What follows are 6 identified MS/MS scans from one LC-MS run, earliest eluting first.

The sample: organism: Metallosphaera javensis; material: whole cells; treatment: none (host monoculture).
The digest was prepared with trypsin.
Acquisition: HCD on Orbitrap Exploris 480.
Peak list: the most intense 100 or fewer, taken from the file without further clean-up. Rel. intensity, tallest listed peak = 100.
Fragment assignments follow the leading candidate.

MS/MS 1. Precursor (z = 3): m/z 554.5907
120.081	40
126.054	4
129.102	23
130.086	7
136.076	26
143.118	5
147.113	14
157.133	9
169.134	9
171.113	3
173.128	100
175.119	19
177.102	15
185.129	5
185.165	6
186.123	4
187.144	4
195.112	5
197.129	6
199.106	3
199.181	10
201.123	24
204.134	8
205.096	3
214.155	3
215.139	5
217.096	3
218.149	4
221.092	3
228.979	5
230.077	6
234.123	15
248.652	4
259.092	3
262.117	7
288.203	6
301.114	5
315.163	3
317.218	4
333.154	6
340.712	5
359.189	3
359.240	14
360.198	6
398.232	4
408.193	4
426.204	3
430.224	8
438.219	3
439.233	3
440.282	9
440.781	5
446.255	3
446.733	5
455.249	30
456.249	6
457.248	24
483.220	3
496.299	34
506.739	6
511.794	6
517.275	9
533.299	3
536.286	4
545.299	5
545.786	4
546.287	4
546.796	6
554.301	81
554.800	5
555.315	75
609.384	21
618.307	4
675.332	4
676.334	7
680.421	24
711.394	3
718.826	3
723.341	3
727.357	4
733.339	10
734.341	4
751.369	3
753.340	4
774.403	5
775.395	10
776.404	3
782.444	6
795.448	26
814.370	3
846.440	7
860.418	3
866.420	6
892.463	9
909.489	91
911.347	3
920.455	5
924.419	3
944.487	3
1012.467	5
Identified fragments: 120.081: immonium F, 129.102: y1-H2O, 130.086: y1-NH3, 147.113: y1, 177.102: a2, 186.123: y2-H2O, 204.134: y2, 205.096: b2, 317.218: y3, 408.193: y8-NH3++, 618.307: y6, 733.339: y7, 734.341: y7 isotope
Sequences that fit:
#1 GFLM(ox)HNNVDGEDIGK - 90%
Order not shown by the fragments: G1-F2, L3-V8, G10-D12
Further peaks fit a co-eluting peptide: SINDALHALR, charge 2, m/z 555.31; its peaks: 175.119: y1, 201.123: b2, 288.203: y2, 359.240: y3, 496.299: y4, 609.384: y5, 680.421: y6, 751.369: b7, 795.448: y7, 909.489: y8

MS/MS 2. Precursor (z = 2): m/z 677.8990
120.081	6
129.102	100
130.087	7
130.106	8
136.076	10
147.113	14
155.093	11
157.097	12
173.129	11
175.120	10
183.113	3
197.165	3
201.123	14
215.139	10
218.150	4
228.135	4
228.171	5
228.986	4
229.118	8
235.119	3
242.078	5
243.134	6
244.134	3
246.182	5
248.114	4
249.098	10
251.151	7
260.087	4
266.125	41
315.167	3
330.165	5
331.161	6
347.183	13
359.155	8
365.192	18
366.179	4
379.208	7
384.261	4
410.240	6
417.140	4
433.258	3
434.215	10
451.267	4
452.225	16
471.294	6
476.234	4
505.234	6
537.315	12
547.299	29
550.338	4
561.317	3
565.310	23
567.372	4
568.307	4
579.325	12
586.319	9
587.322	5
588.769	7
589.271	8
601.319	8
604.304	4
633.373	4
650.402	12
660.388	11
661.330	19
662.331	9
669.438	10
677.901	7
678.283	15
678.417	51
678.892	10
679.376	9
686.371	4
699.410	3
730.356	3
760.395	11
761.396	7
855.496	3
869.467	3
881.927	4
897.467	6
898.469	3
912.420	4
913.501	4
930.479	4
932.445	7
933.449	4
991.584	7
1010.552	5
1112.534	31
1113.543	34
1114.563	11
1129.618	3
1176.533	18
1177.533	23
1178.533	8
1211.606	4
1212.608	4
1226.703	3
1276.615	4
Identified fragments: 129.102: y1-H2O, 130.087: y1-NH3, 130.106: y1-H2O isotope, 147.113: y1, 228.171: y2-H2O, 246.182: y2, 677.901: p++, 686.371: b6, 897.467: b8, 898.469: b8 isotope, 913.501: y8, 1010.552: b9, 1226.703: y11
Sequences that fit:
#1 KLSIEDPNLVVK - 90%
Order not shown by the fragments: L2-I4, E5-D6, P7-N8

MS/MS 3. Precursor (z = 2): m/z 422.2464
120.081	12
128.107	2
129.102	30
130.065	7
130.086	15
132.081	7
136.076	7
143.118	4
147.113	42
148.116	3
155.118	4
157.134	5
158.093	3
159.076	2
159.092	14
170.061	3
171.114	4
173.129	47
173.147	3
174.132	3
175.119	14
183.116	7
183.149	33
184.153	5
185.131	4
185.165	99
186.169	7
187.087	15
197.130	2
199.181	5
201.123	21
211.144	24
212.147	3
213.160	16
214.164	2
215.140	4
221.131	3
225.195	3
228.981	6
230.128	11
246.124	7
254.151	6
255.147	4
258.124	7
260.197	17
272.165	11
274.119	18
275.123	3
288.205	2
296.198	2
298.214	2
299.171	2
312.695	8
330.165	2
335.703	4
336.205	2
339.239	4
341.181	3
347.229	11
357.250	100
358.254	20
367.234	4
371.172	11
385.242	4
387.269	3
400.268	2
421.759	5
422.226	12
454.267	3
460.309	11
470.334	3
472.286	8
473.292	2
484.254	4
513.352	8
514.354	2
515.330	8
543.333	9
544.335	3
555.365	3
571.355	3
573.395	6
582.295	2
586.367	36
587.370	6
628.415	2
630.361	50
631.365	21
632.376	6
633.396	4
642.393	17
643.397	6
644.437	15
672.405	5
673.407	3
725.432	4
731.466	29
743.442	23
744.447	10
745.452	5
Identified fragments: 158.093: y1-NH3, 159.092: immonium W, 175.119: y1, 230.128: a2, 258.124: b2, 288.205: y2, 515.330: y4, 586.367: y5, 587.370: y5 isotope
Sequences that fit:
#1 AWALNLR - 90%
Order not shown by the fragments: A1-W2, L4-N5

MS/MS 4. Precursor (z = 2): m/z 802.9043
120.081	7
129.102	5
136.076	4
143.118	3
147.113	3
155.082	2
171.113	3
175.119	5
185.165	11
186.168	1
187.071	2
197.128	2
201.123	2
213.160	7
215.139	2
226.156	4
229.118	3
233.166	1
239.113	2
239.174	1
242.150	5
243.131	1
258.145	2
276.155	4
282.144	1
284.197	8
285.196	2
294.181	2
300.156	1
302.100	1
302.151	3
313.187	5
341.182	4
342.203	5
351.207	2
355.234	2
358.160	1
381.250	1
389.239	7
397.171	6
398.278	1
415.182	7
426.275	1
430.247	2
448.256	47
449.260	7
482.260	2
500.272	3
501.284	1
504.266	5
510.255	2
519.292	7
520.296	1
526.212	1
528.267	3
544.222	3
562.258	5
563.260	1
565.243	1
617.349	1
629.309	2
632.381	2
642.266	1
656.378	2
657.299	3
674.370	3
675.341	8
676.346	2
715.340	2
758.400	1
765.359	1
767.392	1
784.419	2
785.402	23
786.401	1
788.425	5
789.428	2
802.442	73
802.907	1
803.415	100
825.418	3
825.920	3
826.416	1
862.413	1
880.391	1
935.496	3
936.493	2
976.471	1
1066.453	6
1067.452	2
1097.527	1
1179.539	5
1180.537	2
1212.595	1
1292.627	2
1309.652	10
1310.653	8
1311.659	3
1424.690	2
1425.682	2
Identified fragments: 129.102: y1-H2O, 143.118: a2, 147.113: y1, 171.113: b2, 242.150: b3, 313.187: b4, 398.278: a5, 426.275: b5, 565.243: y5, 765.359: y7, 802.907: p++, 880.391: y8, 1066.453: y10, 1067.452: y10 isotope, 1179.539: y11, 1180.537: y11 isotope, 1292.627: y12
Sequences that fit:
#1 GLAAIIGEDSLSDTDK - 90%
Order not shown by the fragments: G1-L2, G7-E8, S10-L11, S12-D15

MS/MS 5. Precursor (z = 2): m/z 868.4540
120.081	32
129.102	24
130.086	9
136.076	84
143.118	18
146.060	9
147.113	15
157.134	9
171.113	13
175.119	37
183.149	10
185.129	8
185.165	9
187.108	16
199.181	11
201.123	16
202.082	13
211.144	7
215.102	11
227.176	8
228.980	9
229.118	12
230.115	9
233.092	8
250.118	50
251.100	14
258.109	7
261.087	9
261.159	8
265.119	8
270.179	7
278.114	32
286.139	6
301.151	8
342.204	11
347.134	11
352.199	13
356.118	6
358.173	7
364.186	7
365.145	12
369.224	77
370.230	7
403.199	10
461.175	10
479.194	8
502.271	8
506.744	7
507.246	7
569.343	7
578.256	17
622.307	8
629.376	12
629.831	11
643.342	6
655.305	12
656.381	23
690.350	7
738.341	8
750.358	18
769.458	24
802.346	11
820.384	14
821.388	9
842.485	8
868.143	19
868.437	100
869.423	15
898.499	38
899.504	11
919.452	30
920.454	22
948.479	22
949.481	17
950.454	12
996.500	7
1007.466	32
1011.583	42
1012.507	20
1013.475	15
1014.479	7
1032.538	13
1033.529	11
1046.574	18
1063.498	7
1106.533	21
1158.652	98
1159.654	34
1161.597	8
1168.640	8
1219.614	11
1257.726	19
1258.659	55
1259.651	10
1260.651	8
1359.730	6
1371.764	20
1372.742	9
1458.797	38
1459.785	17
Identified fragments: 120.081: immonium F, 136.076: immonium Y, 175.119: y1, 183.149: int. IP-CO, 201.123: int. IS, 202.082: int. SN, 211.144: int. IP, 233.092: int. YS-H2O, 250.118: a2, 251.100: int. YS, 261.087: b2-NH3, 261.159: int. FL, 278.114: b2, 301.151: int. SNV, 347.134: b3-H2O, 352.199: y3-NH3, 365.145: b3, 369.224: y3, 370.230: y3 isotope, 461.175: b4-H2O, 479.194: b4, 569.343: y5, 578.256: b5, 656.381: y6, 769.458: y7, 898.499: y8, 899.504: y8 isotope, 1011.583: y9, 1158.652: y10, 1159.654: y10 isotope, 1257.726: y11, 1371.764: y12, 1458.797: y13
Sequences that fit:
#1 NYSNVFLEISSIPPR - 99%
Order not shown by the fragments: N1-Y2, S11-I12

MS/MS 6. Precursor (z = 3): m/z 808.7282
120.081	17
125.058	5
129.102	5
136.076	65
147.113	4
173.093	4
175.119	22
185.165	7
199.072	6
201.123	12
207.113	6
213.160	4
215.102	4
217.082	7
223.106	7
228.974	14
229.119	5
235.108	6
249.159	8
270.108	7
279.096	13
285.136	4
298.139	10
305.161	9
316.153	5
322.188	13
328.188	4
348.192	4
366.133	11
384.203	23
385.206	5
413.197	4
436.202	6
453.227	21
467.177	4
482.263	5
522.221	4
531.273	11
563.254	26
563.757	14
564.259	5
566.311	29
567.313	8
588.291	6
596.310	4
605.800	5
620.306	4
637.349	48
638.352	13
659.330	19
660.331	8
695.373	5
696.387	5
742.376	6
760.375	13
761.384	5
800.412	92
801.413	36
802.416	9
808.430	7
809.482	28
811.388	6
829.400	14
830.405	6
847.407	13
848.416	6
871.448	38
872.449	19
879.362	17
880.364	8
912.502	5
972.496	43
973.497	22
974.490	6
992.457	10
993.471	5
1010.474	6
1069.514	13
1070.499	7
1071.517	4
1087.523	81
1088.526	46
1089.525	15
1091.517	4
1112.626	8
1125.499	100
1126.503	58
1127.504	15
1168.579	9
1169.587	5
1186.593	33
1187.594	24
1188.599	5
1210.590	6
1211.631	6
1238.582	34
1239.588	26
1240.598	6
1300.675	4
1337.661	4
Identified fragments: 120.081: immonium F, 136.076: immonium Y, 173.093: int. AT, 175.119: y1, 185.165: int. IV-CO, 199.072: int. DT-H2O, 201.123: int. DI-CO, 207.113: int. AY-CO, 213.160: int. IV, 215.102: int. VD, 217.082: int. DT, 229.119: int. DI, 235.108: int. AY, 279.096: int. YD, 285.136: int. HF, 305.161: y2-NH3, 322.188: y2, 328.188: int. DIV, 348.192: int. YAL, 384.203: b3, 385.206: b3 isotope, 436.202: y3-NH3, 453.227: y3, 467.177: int. TSYD, 531.273: b4, 563.254: b10++, 563.757: b10++ isotope, 564.259: b10++ 2nd isotope, 566.311: y4, 567.313: y4 isotope, 588.291: b5, 637.349: y5, 638.352: y5 isotope, 659.330: b6, 660.331: b6 isotope, 760.375: b7, 761.384: b7 isotope, 800.412: y6, 801.413: y6 isotope, 802.416: y6 2nd isotope, 829.400: b8-H2O, 830.405: b8-H2O isotope, 847.407: b8, 848.416: b8 isotope, 871.448: y7, 872.449: y7 isotope, 972.496: y8, 973.497: y8 isotope, 992.457: b9-H2O, 1010.474: b9, 1069.514: y9-H2O, 1070.499: y9-NH3, 1087.523: y9, 1088.526: y9 isotope, 1089.525: y9 2nd isotope, 1125.499: b10, 1126.503: b10 isotope, 1127.504: b10 2nd isotope, 1168.579: y10-H2O, 1169.587: y10-H2O isotope, 1186.593: y10, 1187.594: y10 isotope, 1188.599: y10 2nd isotope, 1210.590: a11, 1238.582: b11, 1239.588: b11 isotope, 1240.598: b11 2nd isotope, 1337.661: b12
Sequences that fit:
#1 FVHFGATSYDIVDTAYALMFR - 99%
Order not shown by the fragments: F1-H3